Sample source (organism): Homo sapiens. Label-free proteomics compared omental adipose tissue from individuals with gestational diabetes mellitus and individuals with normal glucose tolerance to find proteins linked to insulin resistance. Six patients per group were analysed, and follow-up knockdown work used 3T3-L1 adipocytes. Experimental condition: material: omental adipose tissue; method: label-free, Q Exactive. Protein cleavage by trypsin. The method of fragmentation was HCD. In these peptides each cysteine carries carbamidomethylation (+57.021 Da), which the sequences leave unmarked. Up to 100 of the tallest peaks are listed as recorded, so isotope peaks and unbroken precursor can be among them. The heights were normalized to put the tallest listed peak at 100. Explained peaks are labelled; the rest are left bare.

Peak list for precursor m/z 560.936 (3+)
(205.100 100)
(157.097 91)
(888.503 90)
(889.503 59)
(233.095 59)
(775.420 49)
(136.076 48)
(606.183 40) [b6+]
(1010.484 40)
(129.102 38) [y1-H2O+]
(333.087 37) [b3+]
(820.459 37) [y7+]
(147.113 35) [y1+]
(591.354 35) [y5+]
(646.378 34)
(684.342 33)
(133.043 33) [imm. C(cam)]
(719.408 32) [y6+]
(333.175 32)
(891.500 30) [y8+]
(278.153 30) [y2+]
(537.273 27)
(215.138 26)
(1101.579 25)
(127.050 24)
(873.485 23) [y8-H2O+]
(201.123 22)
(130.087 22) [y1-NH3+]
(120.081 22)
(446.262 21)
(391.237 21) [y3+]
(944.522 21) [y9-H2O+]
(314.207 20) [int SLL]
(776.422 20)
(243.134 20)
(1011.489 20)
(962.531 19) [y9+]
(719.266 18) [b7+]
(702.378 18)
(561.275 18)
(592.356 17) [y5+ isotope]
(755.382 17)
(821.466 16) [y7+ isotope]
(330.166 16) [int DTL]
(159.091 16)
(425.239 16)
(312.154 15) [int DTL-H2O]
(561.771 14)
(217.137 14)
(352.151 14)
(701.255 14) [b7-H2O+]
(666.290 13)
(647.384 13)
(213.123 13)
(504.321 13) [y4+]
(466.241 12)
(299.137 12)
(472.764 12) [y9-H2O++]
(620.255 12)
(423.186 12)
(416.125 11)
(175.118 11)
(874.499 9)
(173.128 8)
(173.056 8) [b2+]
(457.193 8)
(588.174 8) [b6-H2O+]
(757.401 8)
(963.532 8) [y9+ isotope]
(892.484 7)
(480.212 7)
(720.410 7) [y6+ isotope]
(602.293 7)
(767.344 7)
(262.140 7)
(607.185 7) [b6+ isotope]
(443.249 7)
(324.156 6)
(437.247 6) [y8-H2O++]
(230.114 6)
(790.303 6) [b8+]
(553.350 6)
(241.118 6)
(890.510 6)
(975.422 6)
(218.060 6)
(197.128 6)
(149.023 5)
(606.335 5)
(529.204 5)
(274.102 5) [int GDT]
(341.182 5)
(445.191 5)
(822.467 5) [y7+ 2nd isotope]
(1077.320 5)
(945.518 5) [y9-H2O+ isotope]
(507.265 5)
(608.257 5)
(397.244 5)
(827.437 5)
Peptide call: GDCGDTLAATQSLLMK 0.99
Formula: C68H117N19O26S2
Calculated mass: 1679.7859 Da
Source protein: Spectrin alpha chain, erythrocytic 1 (SPTA1, P02549)
Organism: Homo sapiens
Observed mass: 1679.786 Da